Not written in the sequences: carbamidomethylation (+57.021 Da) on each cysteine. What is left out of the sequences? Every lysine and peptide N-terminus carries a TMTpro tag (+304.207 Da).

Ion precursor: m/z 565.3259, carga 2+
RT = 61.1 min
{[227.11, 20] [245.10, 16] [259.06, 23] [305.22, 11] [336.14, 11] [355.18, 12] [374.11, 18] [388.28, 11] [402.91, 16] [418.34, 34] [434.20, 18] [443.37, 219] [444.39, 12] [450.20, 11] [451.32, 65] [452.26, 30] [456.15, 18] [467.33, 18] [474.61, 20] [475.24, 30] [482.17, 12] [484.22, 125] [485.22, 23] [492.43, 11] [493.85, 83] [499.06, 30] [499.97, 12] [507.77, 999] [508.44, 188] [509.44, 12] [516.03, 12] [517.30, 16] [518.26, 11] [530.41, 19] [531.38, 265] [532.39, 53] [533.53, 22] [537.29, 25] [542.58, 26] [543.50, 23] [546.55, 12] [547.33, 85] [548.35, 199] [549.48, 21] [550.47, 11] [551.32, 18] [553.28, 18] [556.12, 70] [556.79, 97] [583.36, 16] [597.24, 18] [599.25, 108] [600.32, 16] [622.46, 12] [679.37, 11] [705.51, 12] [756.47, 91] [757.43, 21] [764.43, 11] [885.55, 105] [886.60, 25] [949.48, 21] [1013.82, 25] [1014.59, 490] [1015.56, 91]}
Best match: LLPQEEP
Probability correct: 99%
Elemental formula: C45[13C]7H85N9[15N]2O16
Calculated mass: 1128.6351 Da
Precursor error: +1.9 ppm
Matched intensity: 35%
Cleavages seen: 5 of 6
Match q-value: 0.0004
From protein: ABC-type organic anion transporter ABCA8 (ABCA8, O94911)
Order not fixed by the main ion series: P3-Q4
Identified fragments: 1014.59: b6, 531.38: b2, 484.22: y4-H2O, 599.25: y5, 885.55: b5, 756.47: b4, 1015.56: b6 isotope, 532.39: b2 isotope, 418.34: b1, 886.60: b5 isotope, 757.43: b4 isotope, 227.11: y2-H2O, 600.32: y5 isotope

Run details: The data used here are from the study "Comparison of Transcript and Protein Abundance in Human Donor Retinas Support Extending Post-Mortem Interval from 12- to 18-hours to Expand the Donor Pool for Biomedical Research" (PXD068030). Source species: Homo sapiens. Recorded for this sample: material: retina (macular punch inferior to fovea); mixed in multiplex: post-mortem interval 12 h and 18 h, 7 donors; fraction: high pH fraction 20% acetonitrile. Cleaved with trypsin. Instrument: Orbitrap Eclipse; fragmentation: CID. Fragment tolerance: 0.5 m/z.